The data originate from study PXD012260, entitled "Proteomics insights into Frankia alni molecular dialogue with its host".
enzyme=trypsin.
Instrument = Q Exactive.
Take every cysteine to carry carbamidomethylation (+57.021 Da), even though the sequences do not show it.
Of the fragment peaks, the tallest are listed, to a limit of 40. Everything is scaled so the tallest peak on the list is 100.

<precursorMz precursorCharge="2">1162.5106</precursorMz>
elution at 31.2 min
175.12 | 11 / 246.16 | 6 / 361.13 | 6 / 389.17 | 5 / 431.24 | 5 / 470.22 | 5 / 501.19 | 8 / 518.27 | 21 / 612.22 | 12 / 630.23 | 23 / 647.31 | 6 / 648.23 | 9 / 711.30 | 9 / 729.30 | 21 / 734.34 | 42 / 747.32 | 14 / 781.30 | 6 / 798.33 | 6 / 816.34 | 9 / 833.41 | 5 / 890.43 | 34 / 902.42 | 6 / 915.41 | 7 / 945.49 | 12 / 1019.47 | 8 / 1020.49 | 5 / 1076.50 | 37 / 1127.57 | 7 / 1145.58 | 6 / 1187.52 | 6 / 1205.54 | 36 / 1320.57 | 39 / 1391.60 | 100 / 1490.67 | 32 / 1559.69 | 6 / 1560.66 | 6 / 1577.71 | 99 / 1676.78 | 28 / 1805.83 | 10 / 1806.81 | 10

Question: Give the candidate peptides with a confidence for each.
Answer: GSDTGTEVSVADEGEGVSESNAAR
Reliability: 0.99

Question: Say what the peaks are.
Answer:
175.12 y1+
246.16 y2+
361.13 b4+
431.24 y4+
518.27 y5+
630.23 b7-H2O+
647.31 y6+
729.30 b8-H2O+
734.34 y7+
747.32 b8+
816.34 b9-H2O+
833.41 y8+
890.43 y9+
915.41 b10-H2O+
1019.47 y10+
1076.50 y11+
1187.52 y12-H2O+
1205.54 y12+
1320.57 y13+
1391.60 y14+
1490.67 y15+
1559.69 y16-H2O+
1577.71 y16+
1676.78 y17+

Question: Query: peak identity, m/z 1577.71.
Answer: The signal at m/z 1577.71 is annotated y16+: the last 16 residues (SVADEGEGVSESNAAR), charge 1+.